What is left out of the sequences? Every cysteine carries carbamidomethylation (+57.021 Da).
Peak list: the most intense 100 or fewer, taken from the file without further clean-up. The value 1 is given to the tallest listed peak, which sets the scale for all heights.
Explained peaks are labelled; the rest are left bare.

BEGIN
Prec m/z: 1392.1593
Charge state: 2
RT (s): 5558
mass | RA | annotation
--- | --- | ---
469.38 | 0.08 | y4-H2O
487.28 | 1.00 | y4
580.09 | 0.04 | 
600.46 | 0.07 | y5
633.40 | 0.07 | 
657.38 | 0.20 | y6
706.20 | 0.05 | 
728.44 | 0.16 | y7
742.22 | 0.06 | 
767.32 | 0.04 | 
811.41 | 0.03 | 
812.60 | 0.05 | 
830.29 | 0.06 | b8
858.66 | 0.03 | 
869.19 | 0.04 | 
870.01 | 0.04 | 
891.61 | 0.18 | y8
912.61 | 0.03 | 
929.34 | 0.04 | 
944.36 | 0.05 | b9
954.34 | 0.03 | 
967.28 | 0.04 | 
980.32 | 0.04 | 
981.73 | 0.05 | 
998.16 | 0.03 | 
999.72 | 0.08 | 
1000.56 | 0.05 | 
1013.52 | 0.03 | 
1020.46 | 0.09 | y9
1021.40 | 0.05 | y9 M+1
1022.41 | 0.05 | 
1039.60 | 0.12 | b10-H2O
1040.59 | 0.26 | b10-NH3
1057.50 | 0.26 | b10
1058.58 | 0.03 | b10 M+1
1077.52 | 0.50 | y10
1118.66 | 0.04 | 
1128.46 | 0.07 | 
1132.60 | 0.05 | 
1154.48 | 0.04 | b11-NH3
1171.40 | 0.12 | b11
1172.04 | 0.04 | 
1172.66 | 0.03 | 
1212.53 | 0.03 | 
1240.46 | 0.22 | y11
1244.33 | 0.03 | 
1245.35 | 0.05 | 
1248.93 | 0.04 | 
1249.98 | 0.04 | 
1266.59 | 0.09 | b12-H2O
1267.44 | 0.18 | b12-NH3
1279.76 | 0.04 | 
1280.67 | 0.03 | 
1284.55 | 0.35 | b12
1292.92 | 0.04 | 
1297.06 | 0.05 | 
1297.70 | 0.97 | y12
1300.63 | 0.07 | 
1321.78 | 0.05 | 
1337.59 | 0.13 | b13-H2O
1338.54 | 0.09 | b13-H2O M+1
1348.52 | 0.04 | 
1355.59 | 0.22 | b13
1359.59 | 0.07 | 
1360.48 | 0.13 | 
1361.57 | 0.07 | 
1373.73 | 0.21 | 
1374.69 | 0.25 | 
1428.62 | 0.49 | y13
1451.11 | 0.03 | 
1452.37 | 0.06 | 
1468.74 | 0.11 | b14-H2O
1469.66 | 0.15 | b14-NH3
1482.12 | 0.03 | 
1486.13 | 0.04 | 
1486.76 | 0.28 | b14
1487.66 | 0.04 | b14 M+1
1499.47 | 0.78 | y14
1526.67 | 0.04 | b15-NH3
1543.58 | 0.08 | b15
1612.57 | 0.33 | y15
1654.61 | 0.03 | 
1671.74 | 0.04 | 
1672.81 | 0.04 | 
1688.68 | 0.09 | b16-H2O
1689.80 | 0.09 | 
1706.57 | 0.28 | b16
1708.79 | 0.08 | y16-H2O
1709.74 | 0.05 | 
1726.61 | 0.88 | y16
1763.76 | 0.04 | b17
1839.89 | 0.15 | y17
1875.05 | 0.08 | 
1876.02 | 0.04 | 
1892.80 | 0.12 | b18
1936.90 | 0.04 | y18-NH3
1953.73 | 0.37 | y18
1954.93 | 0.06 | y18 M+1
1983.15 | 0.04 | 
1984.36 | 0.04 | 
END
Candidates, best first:
1) GAATQCLQNINLAMGYGEYAGIPENK, probability 0.99
Modifications: only the fixed ones | Error: -0.5 ppm | Intensity explained: 77% | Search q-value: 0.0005 | Species: Saccharomyces cerevisiae | Observed mass: 2782.304 Da | Order taken from the database: G1-Q8, P23-K26

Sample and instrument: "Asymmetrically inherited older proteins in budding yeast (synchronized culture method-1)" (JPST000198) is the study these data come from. The sample comes from Saccharomyces cerevisiae. Experimental condition: material: daughter cells; treatment: alpha-factor synchronization; time: one cell cycle after G1 release; fraction: fraction 5. The digestion used trypsin. Recorded on LTQ Orbitrap. The fragment scans are low resolution (about ±0.5 m/z).